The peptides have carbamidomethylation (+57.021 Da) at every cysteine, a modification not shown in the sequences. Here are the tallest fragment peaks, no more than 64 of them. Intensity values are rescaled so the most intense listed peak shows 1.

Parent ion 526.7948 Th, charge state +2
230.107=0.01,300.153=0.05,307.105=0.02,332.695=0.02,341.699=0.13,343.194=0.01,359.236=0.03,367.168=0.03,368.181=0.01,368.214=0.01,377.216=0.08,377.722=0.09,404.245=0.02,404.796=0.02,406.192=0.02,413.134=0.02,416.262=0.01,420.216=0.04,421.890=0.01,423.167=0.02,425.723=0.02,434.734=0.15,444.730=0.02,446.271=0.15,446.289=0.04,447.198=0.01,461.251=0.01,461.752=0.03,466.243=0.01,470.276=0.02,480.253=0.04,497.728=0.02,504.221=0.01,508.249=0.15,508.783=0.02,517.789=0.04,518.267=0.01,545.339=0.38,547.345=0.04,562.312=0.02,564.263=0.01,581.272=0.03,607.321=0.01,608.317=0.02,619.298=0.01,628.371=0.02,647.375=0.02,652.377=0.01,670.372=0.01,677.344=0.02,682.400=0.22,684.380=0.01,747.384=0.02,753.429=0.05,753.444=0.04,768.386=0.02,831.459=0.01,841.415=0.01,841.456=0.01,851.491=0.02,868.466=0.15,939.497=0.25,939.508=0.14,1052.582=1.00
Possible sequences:
  LADAHVSALR (very high)
Mods: none
Monoisotopic mass: 1051.5774 Da
Explained intensity: 75%
Protein: UDP-glucose 4-epimerase (CCNA_02466, A0A0H3CAI7)
Protein positions: 229-238
Measured neutral mass: 1051.575 Da
Specificity: one end was not made by the enzyme
Stretches of unproven order: A8-R10
Peak assignments:
230.107=0.01 (unknown),300.153=0.05 (b3),307.105=0.02 (unknown),332.695=0.02 (y6-H2O²⁺),341.699=0.13 (y6²⁺),343.194=0.01 (unknown),359.236=0.03 (y3),367.168=0.03 (unknown),368.181=0.01 (unknown),368.214=0.01 (y7-H2O²⁺),377.216=0.08 (y7²⁺),377.722=0.09 (unknown),404.245=0.02 (unknown),404.796=0.02 (unknown),406.192=0.02 (unknown),413.134=0.02 (unknown),416.262=0.01 (unknown),420.216=0.04 (unknown),421.890=0.01 (unknown),423.167=0.02 (unknown),425.723=0.02 (y8-H2O²⁺),434.734=0.15 (y8²⁺),444.730=0.02 (unknown),446.271=0.15 (y4),446.289=0.04 (unknown),447.198=0.01 (unknown),461.251=0.01 (y9-H2O²⁺),461.752=0.03 (unknown),466.243=0.01 (unknown),470.276=0.02 (unknown),480.253=0.04 (a5),497.728=0.02 (unknown),504.221=0.01 (unknown),508.249=0.15 (b5),508.783=0.02 (unknown),517.789=0.04 (precursor-H2O²⁺),518.267=0.01 (unknown),545.339=0.38 (y5),547.345=0.04 (unknown),562.312=0.02 (unknown),564.263=0.01 (unknown),581.272=0.03 (unknown),607.321=0.01 (b6),608.317=0.02 (unknown),619.298=0.01 (unknown),628.371=0.02 (unknown),647.375=0.02 (unknown),652.377=0.01 (unknown),670.372=0.01 (unknown),677.344=0.02 (unknown),682.400=0.22 (y6),684.380=0.01 (unknown),747.384=0.02 (b8-H2O),753.429=0.05 (y7),753.444=0.04 (unknown),768.386=0.02 (unknown),831.459=0.01 (unknown),841.415=0.01 (unknown),841.456=0.01 (unknown),851.491=0.02 (unknown),868.466=0.15 (y8),939.497=0.25 (y9),939.508=0.14 (unknown),1052.582=1.00 (precursor)

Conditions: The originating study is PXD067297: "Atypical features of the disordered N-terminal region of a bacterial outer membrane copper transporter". Organism of origin: Caulobacter vibrioides NA1000. Sample details: strain: NA1000; medium: PYE. Proteins were digested with trypsin. The mass spectrometer used for acquisition was timsTOF Pro.